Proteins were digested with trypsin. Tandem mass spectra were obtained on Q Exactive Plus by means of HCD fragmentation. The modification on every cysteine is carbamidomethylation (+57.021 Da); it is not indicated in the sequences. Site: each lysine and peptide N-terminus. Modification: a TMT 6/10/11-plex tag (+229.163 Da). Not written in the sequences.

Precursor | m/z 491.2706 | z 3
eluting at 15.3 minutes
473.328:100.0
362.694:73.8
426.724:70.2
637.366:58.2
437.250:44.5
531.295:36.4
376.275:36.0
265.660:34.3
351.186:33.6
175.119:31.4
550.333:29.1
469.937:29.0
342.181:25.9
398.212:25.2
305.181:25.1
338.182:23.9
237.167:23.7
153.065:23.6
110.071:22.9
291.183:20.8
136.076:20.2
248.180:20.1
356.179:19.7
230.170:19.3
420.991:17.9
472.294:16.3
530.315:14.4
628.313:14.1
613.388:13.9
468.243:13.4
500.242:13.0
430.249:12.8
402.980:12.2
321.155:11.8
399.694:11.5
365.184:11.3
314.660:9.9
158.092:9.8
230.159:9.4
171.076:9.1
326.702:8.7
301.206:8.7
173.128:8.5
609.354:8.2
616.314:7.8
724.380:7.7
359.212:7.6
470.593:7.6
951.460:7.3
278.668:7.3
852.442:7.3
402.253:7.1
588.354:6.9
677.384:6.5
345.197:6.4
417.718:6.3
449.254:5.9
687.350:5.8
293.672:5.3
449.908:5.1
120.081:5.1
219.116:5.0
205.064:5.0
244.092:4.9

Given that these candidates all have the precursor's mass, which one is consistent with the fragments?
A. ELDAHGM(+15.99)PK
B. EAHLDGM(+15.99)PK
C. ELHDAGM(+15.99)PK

Final answer: C, ELHDAGM(+15.99)PK.

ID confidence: 99%
Explained peaks:
  473.328 y2
  362.694 b4^2+
  426.724 b6^2+
  376.275 y1
  469.937 p-CH4SO^3+
  398.212 b5^2+
  305.181 b3^2+
  237.167 y2^2+
  110.071 imm(H)
  230.170 tag ion
  472.294 b2
  613.388 y4-CH4SO
  500.242 b7^2+
  609.354 b3
  724.380 b4
  359.212 b1
  852.442 b6
  677.384 y4
  417.718 b6-H2O^2+
  244.092 int. DAG